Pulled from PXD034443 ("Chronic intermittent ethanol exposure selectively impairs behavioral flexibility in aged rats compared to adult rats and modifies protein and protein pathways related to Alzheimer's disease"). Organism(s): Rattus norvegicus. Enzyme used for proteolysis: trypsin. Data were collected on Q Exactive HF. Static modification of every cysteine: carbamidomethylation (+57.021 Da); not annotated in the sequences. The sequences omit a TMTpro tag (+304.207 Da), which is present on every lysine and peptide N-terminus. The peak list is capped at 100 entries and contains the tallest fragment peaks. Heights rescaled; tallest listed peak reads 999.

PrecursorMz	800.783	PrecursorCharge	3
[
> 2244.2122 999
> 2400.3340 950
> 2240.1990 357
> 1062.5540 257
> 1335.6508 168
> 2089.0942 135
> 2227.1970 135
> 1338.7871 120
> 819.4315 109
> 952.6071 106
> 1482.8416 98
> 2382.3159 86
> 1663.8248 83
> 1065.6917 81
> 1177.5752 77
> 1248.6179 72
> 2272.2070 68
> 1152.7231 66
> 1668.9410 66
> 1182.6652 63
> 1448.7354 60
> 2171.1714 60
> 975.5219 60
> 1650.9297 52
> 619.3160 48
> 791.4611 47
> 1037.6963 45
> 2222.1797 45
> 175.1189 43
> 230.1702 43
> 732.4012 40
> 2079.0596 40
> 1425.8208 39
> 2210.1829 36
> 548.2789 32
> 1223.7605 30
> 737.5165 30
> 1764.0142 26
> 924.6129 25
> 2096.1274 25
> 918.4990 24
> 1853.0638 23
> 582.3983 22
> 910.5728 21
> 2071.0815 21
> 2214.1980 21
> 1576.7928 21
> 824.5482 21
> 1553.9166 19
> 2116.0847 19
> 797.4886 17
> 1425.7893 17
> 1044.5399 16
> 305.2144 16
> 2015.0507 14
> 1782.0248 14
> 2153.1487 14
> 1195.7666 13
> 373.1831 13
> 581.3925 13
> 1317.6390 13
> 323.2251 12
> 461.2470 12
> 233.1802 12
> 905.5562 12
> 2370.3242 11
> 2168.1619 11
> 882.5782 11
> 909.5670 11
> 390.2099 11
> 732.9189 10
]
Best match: KSQISADSGVSLASASQR 99%
PTMs: only the fixed ones
Calculated monoisotopic mass: 2399.3265 Da
Backbone bonds with an ion: 16 of 17
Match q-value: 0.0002
Source protein: MAP kinase-activating death domain protein (Madd, O08873)
Species: Rattus norvegicus
Residues the ladder does not order: S16-Q17
Matched peaks: 175.1189 y1; 390.2099 y3; 461.2470 y4; 548.2789 y5; 619.3160 y6; 732.4012 y7; 819.4315 y8; 918.4990 y9; 975.5219 y10; 1062.5540 y11; 1177.5752 y12; 1248.6179 y13; 1335.6508 y14; 1448.7354 y15; 1576.7928 y16; 1663.8248 y17; 737.5165 b1; 824.5482 b2; 952.6071 b3; 1065.6917 b4; 1152.7231 b5; 1223.7605 b6; 1338.7871 b7; 1425.8208 b8; 1482.8416 b9; 791.4611 b10²⁺; 1668.9410 b11; 1782.0248 b12; 1853.0638 b13; 373.1831 y3-NH3; 1044.5399 y11-H2O; 1317.6390 y14-H2O; 732.9189 b9-H2O²⁺; 1650.9297 b11-H2O; 1764.0142 b12-H2O; 924.6129 a3; 1037.6963 a4; 1195.7666 a6; 2400.3340 p; 305.2144 tag ion